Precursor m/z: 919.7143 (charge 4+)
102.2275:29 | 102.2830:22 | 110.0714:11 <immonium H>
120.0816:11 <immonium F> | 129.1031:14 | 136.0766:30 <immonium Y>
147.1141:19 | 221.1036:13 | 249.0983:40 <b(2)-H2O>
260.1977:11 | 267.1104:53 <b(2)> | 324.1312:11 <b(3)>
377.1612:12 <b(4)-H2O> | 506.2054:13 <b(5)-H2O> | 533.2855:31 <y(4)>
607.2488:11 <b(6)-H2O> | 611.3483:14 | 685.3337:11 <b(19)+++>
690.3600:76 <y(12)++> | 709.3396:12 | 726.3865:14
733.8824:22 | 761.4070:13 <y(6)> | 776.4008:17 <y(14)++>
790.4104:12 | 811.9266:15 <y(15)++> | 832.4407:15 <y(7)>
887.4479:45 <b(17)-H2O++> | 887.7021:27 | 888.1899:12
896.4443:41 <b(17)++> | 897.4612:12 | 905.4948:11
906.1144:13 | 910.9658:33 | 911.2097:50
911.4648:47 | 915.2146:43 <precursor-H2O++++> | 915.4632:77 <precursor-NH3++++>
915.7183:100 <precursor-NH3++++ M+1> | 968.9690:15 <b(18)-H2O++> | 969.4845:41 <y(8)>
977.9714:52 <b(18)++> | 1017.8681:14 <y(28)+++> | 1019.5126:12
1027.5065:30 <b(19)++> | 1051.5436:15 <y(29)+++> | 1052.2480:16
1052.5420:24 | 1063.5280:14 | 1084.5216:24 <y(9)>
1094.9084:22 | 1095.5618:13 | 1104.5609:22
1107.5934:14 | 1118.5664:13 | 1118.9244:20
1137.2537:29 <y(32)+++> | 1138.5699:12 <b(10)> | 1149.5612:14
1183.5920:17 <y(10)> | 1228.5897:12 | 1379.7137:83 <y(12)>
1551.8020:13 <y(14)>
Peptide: EHGAETPFLRPAELAGDYVATAPVVDHALDWATR (strong)
Elemental formula: C165H247N45O51; Calculated mass: 3674.8118 Da; Share of listed intensity explained: 64%; Precursor neutral mass: 3674.828 Da

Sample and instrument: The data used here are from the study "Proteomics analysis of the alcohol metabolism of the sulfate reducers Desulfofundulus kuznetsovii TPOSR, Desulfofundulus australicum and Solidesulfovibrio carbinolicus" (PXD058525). Conditions of this sample: material: cells; genotype: wild type; treatment: electron donor: methanol; dose: 20 mM; medium: sulfate basal medium with cobalt and vitamin B12; time: mid-exponential phase. Protein cleavage by trypsin. Mass spectrometer Orbitrap Exploris 480, fragmentation HCD.